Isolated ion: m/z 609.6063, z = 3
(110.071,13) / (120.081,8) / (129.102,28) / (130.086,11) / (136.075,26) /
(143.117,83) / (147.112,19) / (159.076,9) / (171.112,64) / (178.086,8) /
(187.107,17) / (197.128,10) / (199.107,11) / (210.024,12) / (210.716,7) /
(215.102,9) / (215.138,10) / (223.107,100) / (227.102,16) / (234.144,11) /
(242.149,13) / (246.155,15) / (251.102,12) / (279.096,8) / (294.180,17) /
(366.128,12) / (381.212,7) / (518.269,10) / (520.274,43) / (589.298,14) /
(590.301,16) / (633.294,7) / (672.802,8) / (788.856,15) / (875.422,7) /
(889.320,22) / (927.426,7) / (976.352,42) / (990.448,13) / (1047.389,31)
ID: SYDVEDKDLEDHFSK, 99%
Formula: C79H115N19O31
Monoisotopic mass: 1825.8006 Da
Error: -2.0 ppm
Intensity explained: 39%
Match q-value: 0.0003
Precursor neutral mass: 1825.797 Da
Peak assignments:
* 223.107 = a2
* 129.102 = y1-H2O
* 136.075 = immonium Y
* 147.112 = y1
* 788.856 = y13++
* 990.448 = y8
* 110.071 = immonium H
* 251.102 = b2
* 366.128 = b3
* 130.086 = y1-NH3
* 234.144 = y2
* 518.269 = y4
* 120.081 = immonium F
* 672.802 = y11-H2O++
* 381.212 = y3
* 875.422 = y7
* 633.294 = y5

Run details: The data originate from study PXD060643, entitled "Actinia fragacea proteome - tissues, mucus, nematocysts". The sample originates from Actinia fragacea. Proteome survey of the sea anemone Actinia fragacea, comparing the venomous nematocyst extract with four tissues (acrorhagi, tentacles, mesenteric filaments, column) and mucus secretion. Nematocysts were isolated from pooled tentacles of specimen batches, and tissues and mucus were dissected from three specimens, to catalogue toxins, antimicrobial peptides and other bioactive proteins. Proteolytic enzyme: trypsin. The instrument in this experiment was Q Exactive HF; ions were fragmented by HCD.